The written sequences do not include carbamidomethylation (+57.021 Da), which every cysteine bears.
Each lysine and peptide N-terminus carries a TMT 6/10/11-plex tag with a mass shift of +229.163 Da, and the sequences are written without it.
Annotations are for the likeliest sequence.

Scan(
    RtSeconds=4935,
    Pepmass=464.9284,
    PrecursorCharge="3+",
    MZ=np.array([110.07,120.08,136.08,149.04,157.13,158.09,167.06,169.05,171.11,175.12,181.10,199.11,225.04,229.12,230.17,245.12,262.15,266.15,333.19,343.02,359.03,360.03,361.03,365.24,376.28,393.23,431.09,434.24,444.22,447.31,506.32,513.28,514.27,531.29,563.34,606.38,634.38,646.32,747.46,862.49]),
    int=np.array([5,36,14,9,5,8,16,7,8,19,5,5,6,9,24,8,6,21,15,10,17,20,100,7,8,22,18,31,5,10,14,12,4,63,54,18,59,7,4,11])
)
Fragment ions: [(175.12, "y1 +R"), (262.15, "y2 +S"), (333.19, "y3 +A"), (434.24, "y4 +T"), (531.29, "y5 +P"), (266.15, "y5^2"), (646.32, "y6 +D"), (393.23, "b1 +Y"), (506.32, "b2 +L"), (563.34, "b3 +G"), (634.38, "b4 +A"), (747.46, "b5 +L"), (862.49, "b6 +D"), (158.09, "y1-NH3"), (245.12, "y2-NH3"), (513.28, "y5-H2O"), (365.24, "a1"), (606.38, "a4"), (171.11, "int(LG)"), (181.10, "int(PT-H2O)"), (199.11, "int(PT)"), (229.12, "int(LD)"), (136.08, "immonium Y"), (230.17, "intact tag")]
Likeliest peptide: YLGALDPTASR
Est. probability: 99%
Monoisotopic mass: 1391.7612 Da
Cleavages seen: 10 of 10
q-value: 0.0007
Residues the ladder does not order: none

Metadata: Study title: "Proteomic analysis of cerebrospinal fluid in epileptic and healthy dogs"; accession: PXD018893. The sample under study is from Canis lupus familiaris. The sample: material: cerebrospinal fluid. Peptides were generated by digestion with trypsin. Source instrument: Q Exactive Plus.